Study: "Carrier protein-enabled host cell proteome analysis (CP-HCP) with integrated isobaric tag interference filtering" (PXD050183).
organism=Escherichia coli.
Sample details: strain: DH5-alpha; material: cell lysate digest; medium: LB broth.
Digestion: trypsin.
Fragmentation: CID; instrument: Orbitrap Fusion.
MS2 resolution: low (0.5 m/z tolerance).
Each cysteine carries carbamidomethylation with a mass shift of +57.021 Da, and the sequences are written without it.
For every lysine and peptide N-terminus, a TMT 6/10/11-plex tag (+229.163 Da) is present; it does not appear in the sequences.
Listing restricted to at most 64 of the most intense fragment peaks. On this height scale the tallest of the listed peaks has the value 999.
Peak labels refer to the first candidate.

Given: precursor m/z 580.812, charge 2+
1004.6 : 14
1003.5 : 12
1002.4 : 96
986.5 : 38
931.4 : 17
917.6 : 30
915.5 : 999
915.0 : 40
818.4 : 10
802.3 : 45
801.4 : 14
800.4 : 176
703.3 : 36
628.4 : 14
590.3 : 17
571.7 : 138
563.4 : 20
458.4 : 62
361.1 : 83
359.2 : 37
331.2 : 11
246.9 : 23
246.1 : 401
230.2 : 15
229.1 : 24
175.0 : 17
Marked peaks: 915.5 [b7] | 246.1 [y2] | 800.4 [b6] | 571.7 [precursor-H2O^2] | 361.1 [y3] | 802.3 [y8] | 986.5 [b8] | 359.2 [b1] | 703.3 [y7] | 229.1 [y2-NH3] | 175.0 [y1] | 801.4 [b6 iso1] | 628.4 [b4] | 331.2 [a1]
Best match: EVIGGDDAR
Confidence: firm
Elemental formula: C45[13C]4H82N13[15N]O18
Intensity explained: 85%
Bonds covered: 6 of 8
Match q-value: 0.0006
From protein: DNA topoisomerase 1 (topA, P06612)
Species: Escherichia coli
Precursor neutral mass: 1159.609 Da
Residues whose order the peaks leave open: I3-G4, G5-D6